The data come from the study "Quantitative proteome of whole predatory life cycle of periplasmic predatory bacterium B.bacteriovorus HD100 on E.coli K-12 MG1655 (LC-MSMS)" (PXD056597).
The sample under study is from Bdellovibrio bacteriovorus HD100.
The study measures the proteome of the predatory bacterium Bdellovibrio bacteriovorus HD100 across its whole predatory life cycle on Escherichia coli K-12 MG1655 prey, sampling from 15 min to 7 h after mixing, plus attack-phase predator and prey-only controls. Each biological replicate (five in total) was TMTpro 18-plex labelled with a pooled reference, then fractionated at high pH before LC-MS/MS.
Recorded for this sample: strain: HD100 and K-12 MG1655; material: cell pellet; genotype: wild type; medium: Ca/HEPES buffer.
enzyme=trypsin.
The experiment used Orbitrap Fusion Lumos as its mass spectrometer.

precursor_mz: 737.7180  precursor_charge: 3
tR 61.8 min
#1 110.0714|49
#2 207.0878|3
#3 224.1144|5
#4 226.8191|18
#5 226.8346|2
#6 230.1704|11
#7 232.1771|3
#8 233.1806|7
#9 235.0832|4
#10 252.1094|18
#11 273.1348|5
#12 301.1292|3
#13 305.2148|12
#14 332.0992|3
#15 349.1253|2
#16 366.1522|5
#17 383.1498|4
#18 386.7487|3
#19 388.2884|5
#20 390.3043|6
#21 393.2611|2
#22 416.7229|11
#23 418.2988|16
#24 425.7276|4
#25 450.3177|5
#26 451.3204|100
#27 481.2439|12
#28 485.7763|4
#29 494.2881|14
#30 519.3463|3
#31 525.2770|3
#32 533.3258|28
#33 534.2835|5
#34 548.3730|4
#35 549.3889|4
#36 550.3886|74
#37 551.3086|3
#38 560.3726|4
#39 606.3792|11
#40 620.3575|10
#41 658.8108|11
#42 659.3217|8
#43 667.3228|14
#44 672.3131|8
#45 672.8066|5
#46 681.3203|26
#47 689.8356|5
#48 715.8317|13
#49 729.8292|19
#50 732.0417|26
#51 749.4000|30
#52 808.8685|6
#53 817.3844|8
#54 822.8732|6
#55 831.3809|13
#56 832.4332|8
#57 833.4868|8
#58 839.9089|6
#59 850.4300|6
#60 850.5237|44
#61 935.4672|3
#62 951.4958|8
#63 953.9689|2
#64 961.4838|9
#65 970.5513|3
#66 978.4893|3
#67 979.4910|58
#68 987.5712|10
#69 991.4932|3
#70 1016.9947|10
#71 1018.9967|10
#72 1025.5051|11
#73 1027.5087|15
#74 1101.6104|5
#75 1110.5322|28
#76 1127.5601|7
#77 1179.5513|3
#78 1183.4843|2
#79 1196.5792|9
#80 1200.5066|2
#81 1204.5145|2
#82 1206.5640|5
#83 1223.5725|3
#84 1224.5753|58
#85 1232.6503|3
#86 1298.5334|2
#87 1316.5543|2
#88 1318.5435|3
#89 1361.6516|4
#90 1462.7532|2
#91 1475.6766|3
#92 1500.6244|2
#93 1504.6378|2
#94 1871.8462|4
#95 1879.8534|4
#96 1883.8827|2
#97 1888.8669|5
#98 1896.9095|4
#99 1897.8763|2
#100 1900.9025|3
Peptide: (tmtpro)-LDSETEMNHNWVK(tmtpro)
Confidence: very high
Modified residues: a TMTpro tag on the N-terminus and a TMTpro tag on K13
Explained intensity: 67%
Bond coverage: 11 of 12
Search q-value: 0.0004
From protein: RNA polymerase sigma factor SigA (rpoD, Q6MR57)
Location: 343-355
Order not fixed by the main ion series: T5-E6
Ion assignments:
110.07 → immonium H
224.11 → int. NH-CO
252.11 → int. NH
273.13 → int. NW-CO
301.13 → int. NW
305.21 → intact tag
366.15 → int. NHN
383.15 → int. MNH
390.30 → a1
418.30 → b1
451.32 → y1
485.78 → y5-NH3++
494.29 → y5++
533.33 → b2
550.39 → y2
551.31 → y6++
620.36 → b3
672.31 → b9-H2O++
672.81 → b9-NH3++
681.32 → b9++
729.83 → b10-NH3++
732.04 → p-NH3+++
749.40 → b4
822.87 → b11-NH3++
831.38 → b11++
832.43 → b5-H2O
833.49 → y4-NH3
839.91 → y11++
951.50 → a6
961.48 → b6-H2O
970.55 → y5-NH3
979.49 → b6
987.57 → y5
1101.61 → y6
1110.53 → b7
1196.58 → a8
1206.56 → b8-H2O
1224.58 → b8
1232.65 → y7
1462.75 → y9
1475.68 → b10